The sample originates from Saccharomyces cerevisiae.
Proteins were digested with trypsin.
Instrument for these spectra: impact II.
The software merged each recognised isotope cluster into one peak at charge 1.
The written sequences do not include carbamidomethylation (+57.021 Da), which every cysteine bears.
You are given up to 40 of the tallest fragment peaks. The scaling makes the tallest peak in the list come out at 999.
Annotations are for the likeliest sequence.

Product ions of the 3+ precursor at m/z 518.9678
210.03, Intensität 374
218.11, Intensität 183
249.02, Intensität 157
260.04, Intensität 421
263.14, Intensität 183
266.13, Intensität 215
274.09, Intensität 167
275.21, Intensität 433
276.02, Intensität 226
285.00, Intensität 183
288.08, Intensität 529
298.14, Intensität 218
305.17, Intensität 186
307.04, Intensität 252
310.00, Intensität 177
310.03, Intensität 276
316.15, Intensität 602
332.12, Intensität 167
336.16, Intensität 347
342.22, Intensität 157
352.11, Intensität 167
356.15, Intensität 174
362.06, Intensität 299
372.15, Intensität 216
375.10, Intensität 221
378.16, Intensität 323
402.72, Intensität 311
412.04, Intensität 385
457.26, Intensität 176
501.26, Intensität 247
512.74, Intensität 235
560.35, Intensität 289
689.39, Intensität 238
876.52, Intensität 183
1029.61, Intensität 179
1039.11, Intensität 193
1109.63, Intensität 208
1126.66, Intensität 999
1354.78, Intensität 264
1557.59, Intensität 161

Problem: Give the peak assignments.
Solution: y2 +KK = 275.21 | y4 +VW = 560.35 | y5 +E = 689.39 | y8 +LNL = 1029.61 | y9 +P = 1126.66 | y11 +DL = 1354.78 | b3 +LSD = 316.15 | y9-NH3 = 1109.63 | b3-H2O = 298.14

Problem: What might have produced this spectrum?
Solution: LSDLPLNLEVWKK
Estimated confidence: 0.99

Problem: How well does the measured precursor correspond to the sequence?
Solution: With a calculated m/z of 518.9679, the error comes to -0.1 ppm.